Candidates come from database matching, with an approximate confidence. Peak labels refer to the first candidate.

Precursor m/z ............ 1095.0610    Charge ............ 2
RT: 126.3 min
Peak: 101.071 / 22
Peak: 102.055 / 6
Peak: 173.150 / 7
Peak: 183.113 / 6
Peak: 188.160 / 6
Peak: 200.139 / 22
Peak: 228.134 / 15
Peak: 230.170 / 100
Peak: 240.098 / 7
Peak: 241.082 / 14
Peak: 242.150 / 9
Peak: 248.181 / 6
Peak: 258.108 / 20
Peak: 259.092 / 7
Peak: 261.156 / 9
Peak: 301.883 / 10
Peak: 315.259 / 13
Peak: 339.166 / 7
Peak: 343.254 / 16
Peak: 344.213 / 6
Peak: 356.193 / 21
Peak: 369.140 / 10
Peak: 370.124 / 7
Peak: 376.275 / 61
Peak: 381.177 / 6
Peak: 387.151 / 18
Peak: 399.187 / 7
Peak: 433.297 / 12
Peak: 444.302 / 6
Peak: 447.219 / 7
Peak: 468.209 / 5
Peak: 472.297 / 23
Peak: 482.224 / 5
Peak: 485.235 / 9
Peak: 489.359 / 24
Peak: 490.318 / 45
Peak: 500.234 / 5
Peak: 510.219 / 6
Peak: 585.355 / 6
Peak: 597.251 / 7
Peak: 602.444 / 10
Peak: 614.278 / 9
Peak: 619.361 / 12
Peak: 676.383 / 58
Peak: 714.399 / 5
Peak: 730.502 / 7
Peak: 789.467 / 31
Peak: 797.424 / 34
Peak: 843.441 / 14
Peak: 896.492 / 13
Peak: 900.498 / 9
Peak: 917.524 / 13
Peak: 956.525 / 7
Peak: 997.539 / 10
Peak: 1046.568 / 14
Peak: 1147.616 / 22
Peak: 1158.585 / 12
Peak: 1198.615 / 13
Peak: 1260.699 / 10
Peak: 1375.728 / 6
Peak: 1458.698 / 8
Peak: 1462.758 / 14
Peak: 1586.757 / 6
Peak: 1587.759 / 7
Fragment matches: 376.28 y1 +K[+229.1629], 433.30 y2 +G, 490.32 y3 +G, 619.36 y4 +E, 676.38 y5 +G, 789.47 y6 +L, 917.52 y7 +Q, 1046.57 y8 +E, 1147.62 y9 +T, 1260.70 y10 +L, 1375.73 y11 +D, 1462.76 y12 +S, 228.13 b2 +NL, 356.19 b3 +Q, 485.24 b4 +E, 614.28 b5 +E, 900.50 y7-NH3, 339.17 b3-NH3, 468.21 b4-NH3, 597.25 b5-NH3, 200.14 a2, 240.10 internal-QE-H2O, 241.08 internal-EE-H2O, 242.15 internal-LQ, 258.11 internal-QE, 259.09 internal-EE, 369.14 internal-QEE-H2O, 387.15 internal-QEE, 500.23 internal-LQEE, 101.07 imm. Q, 102.06 imm. E, 230.17 tag ion
Peptide candidates:
  NLQEEISDLTEQLGEGGK[+229.1629]	99%
Modified residues: a TMT 6/10/11-plex tag on K18; Precursor error: +0.6 ppm; Intensity explained: 66%; Source protein: Myosin-6 (Myh6, Q02566); Protein positions: 1506-1523; Species: Mus musculus

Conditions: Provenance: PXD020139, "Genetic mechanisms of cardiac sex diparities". The sample analysed here came from Mus musculus. The study examines sex differences in mouse heart proteomes across the genetically diverse Collaborative Cross founder strains, in four core genotypes mice separating hormonal from chromosomal effects, and in embryonic day 9.5 hearts. Adult hearts were quantified with TMT 10-plex sets mixing sexes and strains or genotypes; embryonic hearts were analysed label-free. Experimental condition: material: heart; mixed conditions: sexes and strains or genotypes in one TMT set; fraction: 3. The proteins underwent trypsin digestion. Fragmentation: HCD; instrument: Q Exactive HF.